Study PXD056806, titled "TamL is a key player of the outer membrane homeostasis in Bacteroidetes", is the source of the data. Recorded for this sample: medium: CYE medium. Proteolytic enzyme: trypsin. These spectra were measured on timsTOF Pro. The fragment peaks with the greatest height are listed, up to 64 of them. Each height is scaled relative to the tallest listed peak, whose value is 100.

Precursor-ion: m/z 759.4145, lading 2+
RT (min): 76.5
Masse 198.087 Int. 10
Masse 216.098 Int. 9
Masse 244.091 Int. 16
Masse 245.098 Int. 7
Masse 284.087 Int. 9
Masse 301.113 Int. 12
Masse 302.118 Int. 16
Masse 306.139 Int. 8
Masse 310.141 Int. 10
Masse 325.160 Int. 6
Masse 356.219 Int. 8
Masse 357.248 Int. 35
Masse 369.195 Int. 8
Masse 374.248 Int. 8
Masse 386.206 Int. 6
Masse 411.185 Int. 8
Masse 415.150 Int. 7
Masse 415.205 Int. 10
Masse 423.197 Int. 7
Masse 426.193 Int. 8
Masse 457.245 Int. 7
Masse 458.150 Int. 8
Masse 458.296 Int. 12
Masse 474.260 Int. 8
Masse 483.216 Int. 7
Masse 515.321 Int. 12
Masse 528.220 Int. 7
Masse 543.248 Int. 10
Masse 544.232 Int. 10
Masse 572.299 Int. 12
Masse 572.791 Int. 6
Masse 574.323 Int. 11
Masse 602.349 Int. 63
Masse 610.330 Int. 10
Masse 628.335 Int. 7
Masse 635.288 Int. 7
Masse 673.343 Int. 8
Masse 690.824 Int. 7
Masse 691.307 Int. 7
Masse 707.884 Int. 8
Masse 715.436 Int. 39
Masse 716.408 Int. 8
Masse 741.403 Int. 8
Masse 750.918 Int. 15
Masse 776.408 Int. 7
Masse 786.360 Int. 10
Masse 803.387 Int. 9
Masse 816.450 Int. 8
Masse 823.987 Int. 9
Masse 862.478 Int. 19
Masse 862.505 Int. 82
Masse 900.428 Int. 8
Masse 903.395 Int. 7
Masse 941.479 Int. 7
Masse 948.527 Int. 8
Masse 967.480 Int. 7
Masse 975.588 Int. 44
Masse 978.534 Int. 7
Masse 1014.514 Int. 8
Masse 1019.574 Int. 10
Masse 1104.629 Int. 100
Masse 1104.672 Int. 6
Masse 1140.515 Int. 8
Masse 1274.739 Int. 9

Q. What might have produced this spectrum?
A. NEGIEIFLSGTPIK - secure, 99%

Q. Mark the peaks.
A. 357.248 is y(3); 458.296 is y(4); 515.321 is y(5); 602.349 is y(6); 715.436 is y(7); 862.505 is y(8); 975.588 is y(9); 1104.629 is y(10); 1274.739 is y(12); 244.091 is b(2); 301.113 is b(3); 543.248 is b(5); 803.387 is b(7); 284.087 is b(3)-17; 786.360 is b(7)-17; 216.098 is a(2); 356.219 is int(IEI)

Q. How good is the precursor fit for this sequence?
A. The deviation from the calculated m/z of 759.4141 is +0.5 ppm.

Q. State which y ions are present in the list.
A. y3, y4, y5, y6, y7, y8, y9, y10 and y12.

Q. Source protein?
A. TonB-linked outer membrane protein, SusC/RagA family (SAMN05444388_10231, A0A1M5IDF3), residues 757 to 770.

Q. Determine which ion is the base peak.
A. The ion observed at m/z 1104.629 is y(10). It represents the last 10 residues (EIFLSGTPIK), charge 1+.